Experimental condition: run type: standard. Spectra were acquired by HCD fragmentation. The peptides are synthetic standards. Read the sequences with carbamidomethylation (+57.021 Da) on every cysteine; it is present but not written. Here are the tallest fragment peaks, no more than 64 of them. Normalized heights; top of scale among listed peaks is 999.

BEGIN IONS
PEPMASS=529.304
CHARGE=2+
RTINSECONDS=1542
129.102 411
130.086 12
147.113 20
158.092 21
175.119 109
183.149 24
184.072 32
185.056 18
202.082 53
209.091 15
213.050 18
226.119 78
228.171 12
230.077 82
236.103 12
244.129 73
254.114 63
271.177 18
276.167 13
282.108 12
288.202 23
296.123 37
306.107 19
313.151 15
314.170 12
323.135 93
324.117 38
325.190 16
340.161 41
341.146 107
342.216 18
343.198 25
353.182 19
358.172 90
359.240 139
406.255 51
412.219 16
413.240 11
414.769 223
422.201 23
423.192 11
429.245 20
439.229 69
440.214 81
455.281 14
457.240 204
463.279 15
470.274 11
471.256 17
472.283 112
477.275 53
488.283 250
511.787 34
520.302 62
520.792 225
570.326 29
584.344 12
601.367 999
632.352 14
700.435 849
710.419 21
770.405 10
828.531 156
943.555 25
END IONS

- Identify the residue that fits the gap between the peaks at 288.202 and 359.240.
  The gap equals 71.038 and corresponds to alanine (A), which has a residue mass of 71.037.

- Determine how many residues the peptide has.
  The peptide is 9 residues long.

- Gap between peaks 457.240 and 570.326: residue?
  With a residue mass of 113.084, leucine or isoleucine (L/I) matches the gap of 113.086.

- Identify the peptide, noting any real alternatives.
  NDKVIEALR
Confidence in the match: 99%

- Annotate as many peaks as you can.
  m/z 158.092: y1-NH3
m/z 175.119: y1
m/z 202.082: a2
m/z 213.050: b2-NH3
m/z 228.171: internal-KV
m/z 230.077: b2
m/z 244.129: internal-DK
m/z 271.177: y2-NH3
m/z 288.202: y2
m/z 314.170: internal-IEA
m/z 340.161: b3-H2O
m/z 341.146: b3-NH3
m/z 342.216: y3-NH3
m/z 343.198: internal-DKV
m/z 358.172: b3
m/z 359.240: y3
m/z 406.255: y7-NH3++
m/z 413.240: internal-VIEA
m/z 414.769: y7++
m/z 429.245: a4
m/z 439.229: b4-H2O
m/z 440.214: b4-NH3
m/z 457.240: b4
m/z 463.279: y8-H2O++
m/z 470.274: y4-H2O
m/z 471.256: y4-NH3
m/z 472.283: y8++
m/z 488.283: y4
m/z 520.302: prec-H2O++
m/z 520.792: prec-NH3++
m/z 570.326: b5
m/z 584.344: y5-NH3
m/z 601.367: y5
m/z 700.435: y6
m/z 770.405: b7
m/z 828.531: y7
m/z 943.555: y8

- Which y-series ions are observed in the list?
  y1, y2, y3, y4, y5, y6, y7 and y8.

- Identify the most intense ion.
  m/z 601.367 = y5; the last 5 residues (IEALR), charge 1+.

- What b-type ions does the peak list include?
  b2, b3, b4, b5 and b7.

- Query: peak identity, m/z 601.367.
  What appears at m/z 601.367 is y5, namely the last 5 residues (IEALR), charge 1+.